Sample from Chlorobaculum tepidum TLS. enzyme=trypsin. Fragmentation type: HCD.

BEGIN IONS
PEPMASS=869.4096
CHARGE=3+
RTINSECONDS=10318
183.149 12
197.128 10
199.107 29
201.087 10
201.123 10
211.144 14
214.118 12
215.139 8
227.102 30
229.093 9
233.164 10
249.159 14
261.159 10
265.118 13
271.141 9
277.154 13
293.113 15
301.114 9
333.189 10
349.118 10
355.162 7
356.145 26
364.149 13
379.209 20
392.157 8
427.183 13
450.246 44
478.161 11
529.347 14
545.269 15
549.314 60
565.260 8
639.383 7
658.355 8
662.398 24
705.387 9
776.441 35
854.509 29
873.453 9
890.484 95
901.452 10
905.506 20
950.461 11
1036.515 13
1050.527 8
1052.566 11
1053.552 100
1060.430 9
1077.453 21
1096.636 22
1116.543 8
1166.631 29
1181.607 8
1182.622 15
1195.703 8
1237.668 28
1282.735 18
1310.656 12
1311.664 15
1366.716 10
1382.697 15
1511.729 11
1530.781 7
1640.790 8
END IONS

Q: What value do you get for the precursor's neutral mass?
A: 2605.207 Da = 3 × (m/z − 1.00728).

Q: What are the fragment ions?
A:
mz,ion
379.209,y3 +GFR
450.246,y4 +A
549.314,y5 +V
662.398,y6 +I
776.441,y7 +N
890.484,y8 +N
1053.552,y9 +Y
1166.631,y10 +L
1237.668,y11 +A
1366.716,y12 +E
214.118,b2 +VN
271.141,b3 +G
1077.453,b10
873.453,y8-NH3
1036.515,y9-NH3
1060.430,b10-NH3
201.087,internal EA
201.123,internal SI
229.093,internal NN
249.159,internal LY-CO
265.118,internal EY-CO
277.154,internal LY
293.113,internal EY
301.114,internal NGE
349.118,internal SM[Oxidation]N
364.149,internal YEA
392.157,internal YNN
478.161,internal SM[Oxidation]NE

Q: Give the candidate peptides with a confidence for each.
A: VNGESISM[Oxidation]NEYEALYNNIVAGFR, very high
Another precursor seems to contribute: LPVM[Oxidation]SVLEPLDAVALR, charge 2, m/z 869.99; its peaks: b2 211.144, y5 529.347, y8 854.509, y10 1096.636, y11 1195.703, y12 1282.735